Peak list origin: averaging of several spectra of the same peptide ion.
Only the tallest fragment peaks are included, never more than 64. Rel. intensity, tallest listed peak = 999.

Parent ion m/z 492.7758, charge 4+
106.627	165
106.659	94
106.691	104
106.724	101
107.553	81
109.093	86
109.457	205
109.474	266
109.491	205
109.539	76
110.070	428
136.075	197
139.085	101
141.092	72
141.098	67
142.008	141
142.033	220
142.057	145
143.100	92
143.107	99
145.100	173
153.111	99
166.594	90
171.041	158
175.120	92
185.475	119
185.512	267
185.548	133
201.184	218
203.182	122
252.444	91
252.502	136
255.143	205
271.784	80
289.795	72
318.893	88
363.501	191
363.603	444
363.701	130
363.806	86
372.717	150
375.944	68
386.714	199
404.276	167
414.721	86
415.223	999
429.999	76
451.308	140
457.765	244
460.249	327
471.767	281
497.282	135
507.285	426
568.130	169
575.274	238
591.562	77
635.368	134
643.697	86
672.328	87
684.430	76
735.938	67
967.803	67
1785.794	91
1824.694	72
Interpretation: [+304.2054]-AASTHGIALVAPDTSPR - 99%
Modifications: an iTRAQ 8-plex tag on the N-terminus | Protein: S-formylglutathione hydrolase (SFGH, Q8LAS8) | Order not shown by the fragments: A1-T4, L9-A11, T14-P16
Fragment annotation: 110.070 H immonium | 175.120 y(1) | 255.143 y(2)-17 | 386.714 b(5)^2 | 415.223 b(6)^2 | 460.249 y(4) | 471.767 b(7)^2 | 507.285 b(8)^2 | 575.274 y(5) | 635.368 b(4) | 672.328 y(6)

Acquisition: Sample organism: Arabidopsis thaliana. Fragmentation used: HCD.